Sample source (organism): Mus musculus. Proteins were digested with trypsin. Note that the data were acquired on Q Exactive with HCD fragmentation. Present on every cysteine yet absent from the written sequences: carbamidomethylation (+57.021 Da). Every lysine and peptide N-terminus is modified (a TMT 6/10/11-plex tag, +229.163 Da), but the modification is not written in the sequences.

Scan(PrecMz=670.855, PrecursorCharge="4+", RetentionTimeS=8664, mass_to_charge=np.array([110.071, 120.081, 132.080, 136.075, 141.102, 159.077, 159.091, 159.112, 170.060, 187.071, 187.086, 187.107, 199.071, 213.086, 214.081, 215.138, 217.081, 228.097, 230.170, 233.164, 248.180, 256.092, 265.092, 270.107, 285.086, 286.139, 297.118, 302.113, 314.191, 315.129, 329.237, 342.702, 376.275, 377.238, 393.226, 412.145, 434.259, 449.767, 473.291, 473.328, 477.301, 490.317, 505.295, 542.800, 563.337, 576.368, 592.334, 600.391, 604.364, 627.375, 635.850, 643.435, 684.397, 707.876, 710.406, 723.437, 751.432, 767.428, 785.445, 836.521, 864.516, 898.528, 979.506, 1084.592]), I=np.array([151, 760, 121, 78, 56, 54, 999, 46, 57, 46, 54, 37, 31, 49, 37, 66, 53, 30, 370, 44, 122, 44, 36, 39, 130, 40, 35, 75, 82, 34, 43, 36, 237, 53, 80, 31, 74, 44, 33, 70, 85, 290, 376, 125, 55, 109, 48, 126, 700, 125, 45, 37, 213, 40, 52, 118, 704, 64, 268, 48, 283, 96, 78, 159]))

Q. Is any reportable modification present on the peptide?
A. No, none to report.

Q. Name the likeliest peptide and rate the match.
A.
* FGAVFLWDTGSSVGEITGHNK [secure, 99%]

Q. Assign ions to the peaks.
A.
y1: 376.28
y2: 490.32
y3: 627.38
y3^2+: 314.19
y4: 684.40
y4^2+: 342.70
y5: 785.45
y5^2+: 393.23
y6: 898.53
y6^2+: 449.77
y8: 1084.59
y8^2+: 542.80
y9^2+: 592.33
y10^2+: 635.85
y12^2+: 707.88
b1: 377.24
b2: 434.26
b3: 505.30
b4: 604.36
b5: 751.43
b6: 864.52
y2-NH3: 473.29
y5-H2O: 767.43
a3: 477.30
a4: 576.37
a5: 723.44
a6: 836.52
internal-TG: 159.08
internal-SV-CO: 159.11
internal-GE: 187.07
internal-SV: 187.11
internal-DT-H2O: 199.07
internal-IT: 215.14
internal-DT: 217.08
internal-VGE: 286.14
internal-WD: 302.11
H immonium: 110.07
F immonium: 120.08
W immonium: 159.09
intact tag: 230.17

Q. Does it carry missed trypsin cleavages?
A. No site was missed.

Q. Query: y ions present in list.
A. y1, y2, y3, y4, y5, y6, y8, y9, y10 and y12.

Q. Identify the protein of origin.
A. WD repeat-containing protein 1 (Wdr1, O88342), residues 127 to 147.